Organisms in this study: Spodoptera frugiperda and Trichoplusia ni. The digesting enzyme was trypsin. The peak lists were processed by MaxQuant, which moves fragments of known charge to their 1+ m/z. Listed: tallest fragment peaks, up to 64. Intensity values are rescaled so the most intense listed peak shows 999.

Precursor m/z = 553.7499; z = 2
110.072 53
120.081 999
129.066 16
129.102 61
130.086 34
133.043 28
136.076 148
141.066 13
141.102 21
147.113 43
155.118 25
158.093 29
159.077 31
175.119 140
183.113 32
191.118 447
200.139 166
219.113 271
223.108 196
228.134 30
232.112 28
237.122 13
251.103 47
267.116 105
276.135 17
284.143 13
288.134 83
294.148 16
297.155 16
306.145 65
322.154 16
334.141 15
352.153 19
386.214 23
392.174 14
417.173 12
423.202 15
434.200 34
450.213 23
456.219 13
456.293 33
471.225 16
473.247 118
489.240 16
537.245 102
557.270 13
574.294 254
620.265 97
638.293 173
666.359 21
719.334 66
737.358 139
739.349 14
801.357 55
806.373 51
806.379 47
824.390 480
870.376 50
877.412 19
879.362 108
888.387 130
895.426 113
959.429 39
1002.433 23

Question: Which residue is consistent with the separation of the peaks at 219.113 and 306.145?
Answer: The gap amounts to 87.032; the matching residue is serine (S) at residue mass 87.032.

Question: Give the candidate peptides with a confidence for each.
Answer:
- FASYTSQM(ox)R (prob. 99%)

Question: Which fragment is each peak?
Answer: [(175.119, "y1"), (322.154, "y2"), (450.213, "y3"), (537.245, "y4"), (638.293, "y5"), (801.357, "y6"), (888.387, "y7"), (959.429, "y8"), (219.113, "b2"), (306.145, "b3"), (158.093, "y1-NH3"), (386.214, "y3-CH4SO"), (473.247, "y4-CH4SO"), (574.294, "y5-CH4SO"), (737.358, "y6-CH4SO"), (392.174, "y6-H2O^2"), (824.390, "y7-CH4SO"), (870.376, "y7-H2O"), (895.426, "y8-CH4SO"), (288.134, "b3-H2O"), (191.118, "a2"), (141.066, "internal AS-H2O"), (159.077, "internal AS"), (223.108, "internal SY-CO"), (251.103, "internal SY"), (334.141, "internal SYT-H2O"), (352.153, "internal SYT"), (120.081, "imm. F"), (136.076, "imm. Y")]

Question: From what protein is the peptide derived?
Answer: TAR DNA-binding protein 43 (LOC118266737, A0A2H1VAS8, Spodoptera frugiperda), residues 153 to 161.

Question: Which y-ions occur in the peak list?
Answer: y1, y2, y3, y4, y5, y6, y7 and y8.

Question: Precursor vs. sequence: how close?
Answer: The calculated value is m/z 553.7504, and the resulting error is -0.9 ppm.